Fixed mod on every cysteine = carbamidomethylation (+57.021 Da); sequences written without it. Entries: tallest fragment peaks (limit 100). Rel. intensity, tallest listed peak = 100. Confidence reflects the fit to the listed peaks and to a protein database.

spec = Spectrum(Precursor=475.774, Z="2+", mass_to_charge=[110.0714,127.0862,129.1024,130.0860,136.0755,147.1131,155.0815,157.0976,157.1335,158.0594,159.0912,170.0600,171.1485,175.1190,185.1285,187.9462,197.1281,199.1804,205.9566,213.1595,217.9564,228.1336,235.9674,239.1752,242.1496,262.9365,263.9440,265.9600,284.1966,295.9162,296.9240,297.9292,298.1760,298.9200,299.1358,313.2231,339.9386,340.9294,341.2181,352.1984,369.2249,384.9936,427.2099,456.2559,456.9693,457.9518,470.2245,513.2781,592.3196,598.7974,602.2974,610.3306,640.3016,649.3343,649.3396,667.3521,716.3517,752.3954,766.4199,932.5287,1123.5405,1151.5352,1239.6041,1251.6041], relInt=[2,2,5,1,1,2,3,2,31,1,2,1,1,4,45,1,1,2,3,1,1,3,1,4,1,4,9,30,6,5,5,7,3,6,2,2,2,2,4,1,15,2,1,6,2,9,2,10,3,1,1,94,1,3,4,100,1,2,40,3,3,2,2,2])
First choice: ALVGPGSPPR, near certain, 99%
Modified residues: none
Backbone bonds with an ion: 7 of 9
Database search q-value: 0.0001
Protein match: Voltage-gated inwardly rectifying potassium channel KCNH2 (KCNH2, Q12809)
Protein positions: 233-242
Identified fragments: 175.1190 [y1], 369.2249 [y3], 456.2559 [y4], 513.2781 [y5], 610.3306 [y6], 667.3521 [y7], 766.4199 [y8], 185.1285 [b2], 284.1966 [b3], 341.2181 [b4], 352.1984 [y3-NH3], 592.3196 [y6-H2O], 649.3396 [y7-H2O], 157.1335 [a2], 313.2231 [a4], 127.0862 [int GP-CO], 129.1024 [int VG-CO], 155.0815 [int GP], 157.0976 [int VG], 213.1595 [int LV], 299.1358 [int GPGS]

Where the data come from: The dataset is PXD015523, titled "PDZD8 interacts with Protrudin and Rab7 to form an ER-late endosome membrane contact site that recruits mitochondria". Organism(s): Homo sapiens. Sample conditions: strain: HCT116; material: cells; treatment: DSP crosslinking; extract: immunoprecipitation, on-bead tryptic digest. Protease for the digest: trypsin. Acquired on Q Exactive Plus. Note that fragments of known charge are reported as if singly charged.